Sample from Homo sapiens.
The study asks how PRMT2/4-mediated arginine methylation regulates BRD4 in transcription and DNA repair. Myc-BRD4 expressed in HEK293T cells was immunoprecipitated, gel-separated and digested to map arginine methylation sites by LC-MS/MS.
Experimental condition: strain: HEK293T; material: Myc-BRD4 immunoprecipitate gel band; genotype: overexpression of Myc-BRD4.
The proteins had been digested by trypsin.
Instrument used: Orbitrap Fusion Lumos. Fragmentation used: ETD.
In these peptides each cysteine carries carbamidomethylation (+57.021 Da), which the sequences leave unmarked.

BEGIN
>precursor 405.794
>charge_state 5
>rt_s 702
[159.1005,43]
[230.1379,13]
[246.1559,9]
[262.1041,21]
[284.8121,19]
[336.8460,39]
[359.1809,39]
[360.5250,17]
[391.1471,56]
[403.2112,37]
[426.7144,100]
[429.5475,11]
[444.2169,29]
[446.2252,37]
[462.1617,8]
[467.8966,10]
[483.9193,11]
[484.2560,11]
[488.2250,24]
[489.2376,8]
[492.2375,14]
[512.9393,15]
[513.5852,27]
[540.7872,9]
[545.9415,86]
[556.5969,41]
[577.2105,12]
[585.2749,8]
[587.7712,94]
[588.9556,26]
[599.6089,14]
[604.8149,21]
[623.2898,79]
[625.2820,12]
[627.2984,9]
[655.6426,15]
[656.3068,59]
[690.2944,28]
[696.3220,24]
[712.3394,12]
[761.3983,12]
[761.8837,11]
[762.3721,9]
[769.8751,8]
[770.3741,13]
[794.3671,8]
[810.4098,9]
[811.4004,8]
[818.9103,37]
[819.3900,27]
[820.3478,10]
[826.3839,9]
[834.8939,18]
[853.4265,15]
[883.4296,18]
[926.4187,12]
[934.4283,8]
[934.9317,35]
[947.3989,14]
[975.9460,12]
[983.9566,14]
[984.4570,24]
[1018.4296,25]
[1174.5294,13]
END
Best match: EDEDALEQARRAHEEAR
How sure: 0.99
Runners-up: nothing close
Modifications: none
Calculated monoisotopic mass: 2023.9308 Da
Intensity explained: 71%
Cleavages seen: 15 of 16
Species: Homo sapiens
Observed mass: 2023.934 Da
Ions assigned: 159.1005 = z1 | 230.1379 = z2 | 246.1559 = y2 | 262.1041 = c2 | 284.8121 = z7³⁺ | 336.8460 = z8³⁺ | 359.1809 = z3 | 360.5250 = z9³⁺ | 391.1471 = c3 | 403.2112 = z10³⁺ | 426.7144 = z7²⁺ | 444.2169 = c11³⁺ | 446.2252 = z11³⁺ | 467.8966 = c12³⁺ | 483.9193 = z12³⁺ | 484.2560 = z12³⁺ isotope | 488.2250 = z4 | 513.5852 = c13³⁺ | 545.9415 = z14³⁺ | 556.5969 = c14³⁺ | 577.2105 = c5 | 587.7712 = c10²⁺ | 588.9556 = z15³⁺ | 599.6089 = c15³⁺ | 623.2898 = c16³⁺ | 625.2820 = z5 | 627.2984 = z16³⁺ | 690.2944 = c6 | 696.3220 = z6 | 712.3394 = y6 | 769.8751 = c13²⁺ | 770.3741 = c13²⁺ isotope | 853.4265 = z7+H | 934.4283 = c16²⁺ | 947.3989 = c8 | 1018.4296 = c9 | 1174.5294 = c10